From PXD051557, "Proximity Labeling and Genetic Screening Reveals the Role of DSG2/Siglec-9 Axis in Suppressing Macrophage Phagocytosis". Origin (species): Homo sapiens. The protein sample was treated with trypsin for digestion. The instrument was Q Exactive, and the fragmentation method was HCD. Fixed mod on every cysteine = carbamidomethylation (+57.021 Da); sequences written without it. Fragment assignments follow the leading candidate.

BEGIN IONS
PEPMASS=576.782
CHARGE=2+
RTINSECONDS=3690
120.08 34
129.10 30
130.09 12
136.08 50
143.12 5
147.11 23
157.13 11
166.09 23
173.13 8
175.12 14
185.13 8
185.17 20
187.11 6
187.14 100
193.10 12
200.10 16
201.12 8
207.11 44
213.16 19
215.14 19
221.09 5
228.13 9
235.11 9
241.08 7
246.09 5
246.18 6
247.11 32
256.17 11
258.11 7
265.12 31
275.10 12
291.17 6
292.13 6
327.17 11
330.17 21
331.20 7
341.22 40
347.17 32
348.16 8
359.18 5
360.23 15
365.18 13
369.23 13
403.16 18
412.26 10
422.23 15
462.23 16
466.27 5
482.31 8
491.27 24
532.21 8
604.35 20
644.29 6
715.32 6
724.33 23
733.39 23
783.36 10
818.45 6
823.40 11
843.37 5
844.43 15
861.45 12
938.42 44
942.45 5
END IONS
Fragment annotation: 147.11 is y1 +K; 291.17 is y3 +SG; 462.23 is y5 +GN; 724.33 is y7 +FD; 823.40 is y8 +V; 938.42 is y9 +D; 215.14 is b2 +TI; 330.17 is b3 +D; 129.10 is y1-18; 130.09 is y1-17; 187.11 is y2-17; 187.14 is a2; 120.08 is imm(F)
Hits:
1. TIDVFDGNSGK (prob. 0.99)
Modified residues: none | Molecular formula: C49H77N13O19 | Theoretical neutral mass: 1151.5459 Da | Matched intensity: 32% | Species: Homo sapiens | Residues the ladder does not order: T1-I2, F5-D6, G7-N8, S9-G10